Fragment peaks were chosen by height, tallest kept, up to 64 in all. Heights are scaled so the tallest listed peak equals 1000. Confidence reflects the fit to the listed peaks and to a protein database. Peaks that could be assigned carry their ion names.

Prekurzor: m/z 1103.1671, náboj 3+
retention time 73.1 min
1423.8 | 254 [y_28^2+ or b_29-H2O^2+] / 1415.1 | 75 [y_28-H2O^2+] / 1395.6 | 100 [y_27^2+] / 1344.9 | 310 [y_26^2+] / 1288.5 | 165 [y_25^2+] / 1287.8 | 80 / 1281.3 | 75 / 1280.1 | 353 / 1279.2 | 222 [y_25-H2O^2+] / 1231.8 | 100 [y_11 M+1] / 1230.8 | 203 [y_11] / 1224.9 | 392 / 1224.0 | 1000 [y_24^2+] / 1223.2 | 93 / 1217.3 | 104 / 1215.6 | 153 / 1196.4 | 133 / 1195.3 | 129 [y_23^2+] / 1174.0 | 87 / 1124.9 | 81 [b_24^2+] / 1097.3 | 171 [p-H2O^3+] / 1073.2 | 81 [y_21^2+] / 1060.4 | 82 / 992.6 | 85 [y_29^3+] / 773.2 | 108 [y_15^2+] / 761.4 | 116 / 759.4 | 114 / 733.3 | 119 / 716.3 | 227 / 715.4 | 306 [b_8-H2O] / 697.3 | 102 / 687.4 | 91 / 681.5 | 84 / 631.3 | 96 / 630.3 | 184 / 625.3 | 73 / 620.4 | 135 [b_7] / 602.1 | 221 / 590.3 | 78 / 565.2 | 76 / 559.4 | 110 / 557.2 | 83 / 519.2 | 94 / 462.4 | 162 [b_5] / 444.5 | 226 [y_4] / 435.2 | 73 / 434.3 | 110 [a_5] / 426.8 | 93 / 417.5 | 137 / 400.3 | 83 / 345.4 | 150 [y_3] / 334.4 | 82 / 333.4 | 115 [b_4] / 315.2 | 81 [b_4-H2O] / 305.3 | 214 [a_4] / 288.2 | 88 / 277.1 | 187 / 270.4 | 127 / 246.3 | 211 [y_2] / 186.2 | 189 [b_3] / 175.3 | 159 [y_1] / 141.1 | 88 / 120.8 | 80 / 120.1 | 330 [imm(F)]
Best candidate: GGAFEGTLQ[+0.9840]GPFGHGYGEGAGEGIDDAEWVVAR
Match confidence: very weak
Alternative assignments: GGAFEGTLQGPFGHGYGEGAGEGIDDAEWVVAR isolated at M+1 [very weak]
The extra dalton could be deamidation or an isotope peak.
Measured neutral mass: 3306.479 Da

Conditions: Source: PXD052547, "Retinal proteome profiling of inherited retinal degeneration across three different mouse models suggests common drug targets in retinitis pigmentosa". organism=Mus musculus. Retinas lysed in 8 M urea buffer with sonication, FASP digestion (DTT/iodoacetamide, trypsin), C18 desalting; label-free LC-MS/MS on Orbitrap Fusion Lumos in data-dependent acquisition mode, MaxQuant/MaxLFQ quantification. Conditions of this sample: material: retina; genotype: RhoP23H/WT heterozygous; health: retinitis pigmentosa model (autosomal dominant). The proteins underwent trypsin digestion. Fragmentation was carried out by HCD, with Orbitrap Fusion Lumos as the instrument. MS2 resolution: low (0.5 m/z tolerance).